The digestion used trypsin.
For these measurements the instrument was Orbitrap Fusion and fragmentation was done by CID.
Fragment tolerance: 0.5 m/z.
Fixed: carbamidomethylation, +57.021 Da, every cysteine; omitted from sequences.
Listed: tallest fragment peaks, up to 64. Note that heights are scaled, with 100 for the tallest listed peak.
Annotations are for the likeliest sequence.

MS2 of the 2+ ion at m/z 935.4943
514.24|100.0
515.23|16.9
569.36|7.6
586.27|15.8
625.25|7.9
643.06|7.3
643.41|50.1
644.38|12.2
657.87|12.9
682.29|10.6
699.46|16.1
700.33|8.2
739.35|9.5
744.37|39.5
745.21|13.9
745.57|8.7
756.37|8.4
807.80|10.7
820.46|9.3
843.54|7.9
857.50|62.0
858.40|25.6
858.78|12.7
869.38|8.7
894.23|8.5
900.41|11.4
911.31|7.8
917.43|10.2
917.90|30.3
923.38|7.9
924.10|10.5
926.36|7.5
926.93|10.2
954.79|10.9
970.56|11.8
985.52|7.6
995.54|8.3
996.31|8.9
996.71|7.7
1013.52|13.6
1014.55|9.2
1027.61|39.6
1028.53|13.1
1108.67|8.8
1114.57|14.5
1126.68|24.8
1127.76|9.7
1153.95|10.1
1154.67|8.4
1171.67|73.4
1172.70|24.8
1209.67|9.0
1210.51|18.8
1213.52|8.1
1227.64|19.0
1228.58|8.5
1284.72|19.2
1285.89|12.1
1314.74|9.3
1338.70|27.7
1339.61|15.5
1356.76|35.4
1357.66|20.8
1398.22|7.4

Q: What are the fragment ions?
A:
- 514.24: y4
- 1171.67: y11
- 857.50: y7
- 643.41: y5
- 1027.61: y9
- 744.37: y6
- 1356.76: b13
- 1338.70: b13-H2O
- 858.40: y7 isotope
- 1126.68: b11
- 1172.70: y11 isotope
- 1357.66: b13 isotope
- 1284.72: y12
- 1227.64: b12
- 515.23: y4 isotope
- 699.46: b6 or y13^2
- 586.27: b5
- 1339.61: b13-H2O isotope
- 1114.57: y10
- 745.21: y6 isotope
- 1013.52: b10
- 1028.53: y9 isotope
- 644.38: y5 isotope
- 1285.89: y12 isotope
- 970.56: y8
- 900.41: b9
- 682.29: b6-NH3
- 1127.76: b11 isotope
- 739.35: b7-NH3
- 1014.55: b10 isotope
- 1209.67: b12-H2O
- 1108.67: b11-H2O
- 1228.58: b12 isotope
- 756.37: b7
- 1154.67: y11-NH3
- 995.54: b10-H2O
- 625.25: y5-H2O
- 843.54: b8
- 569.36: b5-NH3
- 985.52: a10
- 643.06: y12^2

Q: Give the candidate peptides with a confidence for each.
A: TNEQLLGSGILTEPELR, very high, 99%

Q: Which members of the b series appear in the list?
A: b5, b7, b8, b9, b10, b11, b12 and b13.

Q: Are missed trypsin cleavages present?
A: No, none.

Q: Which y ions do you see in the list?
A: y4, y5, y6, y7, y8, y9, y10, y11 and y12.

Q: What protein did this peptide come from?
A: Letm1 RBD domain-containing protein (AB1Y20_005196, A0AB34J563), residues 163 to 179.